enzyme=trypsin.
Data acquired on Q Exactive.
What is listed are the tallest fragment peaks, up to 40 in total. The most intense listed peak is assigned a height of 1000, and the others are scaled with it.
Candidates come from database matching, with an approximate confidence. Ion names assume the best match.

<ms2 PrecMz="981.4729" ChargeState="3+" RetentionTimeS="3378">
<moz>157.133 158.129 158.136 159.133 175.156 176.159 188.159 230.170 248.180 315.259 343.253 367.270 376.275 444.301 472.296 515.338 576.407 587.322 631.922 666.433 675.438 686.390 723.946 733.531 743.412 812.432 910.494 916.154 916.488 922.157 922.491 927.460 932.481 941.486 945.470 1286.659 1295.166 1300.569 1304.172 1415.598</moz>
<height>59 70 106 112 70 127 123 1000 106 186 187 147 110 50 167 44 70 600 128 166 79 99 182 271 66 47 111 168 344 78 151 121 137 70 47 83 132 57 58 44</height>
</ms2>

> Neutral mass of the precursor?
The m/z less the proton mass (1.00728), all multiplied by 3, is 2941.397 Da.

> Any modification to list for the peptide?
Yes. Reportable: a TMT 6/10/11-plex tag on the N-terminus, phosphorylation on S6, phosphorylation on S12, a TMT 6/10/11-plex tag on K14, a TMT 6/10/11-plex tag on K16 and a TMT 6/10/11-plex tag on K17.

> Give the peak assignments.
376.275 y1 +K[+229.1629], 733.531 y2 +K[+229.1629], 367.270 y2++, 631.922 y5++ +GK[+229.1629]D, 343.253 b1 +[+229.1629]-I, 472.296 b2 +E, 587.322 b3 +D, 686.390 b4 +V, 743.412 b5 +G, 666.433 y6-H3PO4++, 723.946 y7-H3PO4++, 910.494 y10-H3PO4++, 812.432 b6-H3PO4, 927.460 b7-H3PO4, 1415.598 b11-H3PO4, 315.259 a1, 444.301 a2, 230.170 tag ion

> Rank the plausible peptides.
[+229.1629]-IEDVGS[+79.9663]DEEDDS[+79.9663]GK[+229.1629]DK[+229.1629]K[+229.1629]
Confidence: very high
Not ruled out: none found

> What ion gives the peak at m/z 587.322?
It is b3 at m/z 587.322: the first 3 residues (IED), charge 1+.